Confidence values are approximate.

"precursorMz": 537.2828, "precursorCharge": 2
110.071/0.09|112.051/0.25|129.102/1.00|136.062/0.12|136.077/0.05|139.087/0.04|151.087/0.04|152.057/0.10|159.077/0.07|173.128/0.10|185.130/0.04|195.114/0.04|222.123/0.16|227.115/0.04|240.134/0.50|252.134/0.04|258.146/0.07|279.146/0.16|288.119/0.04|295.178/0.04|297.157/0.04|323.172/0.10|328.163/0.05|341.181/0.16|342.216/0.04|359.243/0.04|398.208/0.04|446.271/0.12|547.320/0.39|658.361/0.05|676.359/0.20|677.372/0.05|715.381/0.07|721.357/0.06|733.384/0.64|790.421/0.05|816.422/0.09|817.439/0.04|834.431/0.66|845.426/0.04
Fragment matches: 359.243 is y3 | 446.271 is y4 | 547.320 is y5 | 676.359 is y6 | 733.384 is y7 | 834.431 is y8 | 240.134 is b2 | 341.181 is b3 | 398.208 is b4 | 185.130 is y2-H2O | 342.216 is y3-NH3 | 658.361 is y6-H2O | 715.381 is y7-H2O | 816.422 is y8-H2O | 222.123 is b2-H2O | 323.172 is b3-H2O | 159.077 is internal TG | 288.119 is internal TGE
Assignment: (pyro)-QKTGETSRAL
Reliability: 99%
Bond coverage: 6 of 9
From protein: Activated RNA polymerase II transcriptional coactivator p15 (SUB1, P53999)
Protein's organism: Homo sapiens
Precursor neutral mass: 1072.551 Da
Residues whose order the peaks leave open: Q1-K2, R8-L10

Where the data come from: Organism(s): Homo sapiens. Conditions of this sample: material: peripheral blood mononuclear cells; clinical group: acute myeloid leukemia; extract: HLA-bound peptides (immunoprecipitation). The peptides went into the measurement without being digested by a protease. The method of fragmentation was HCD.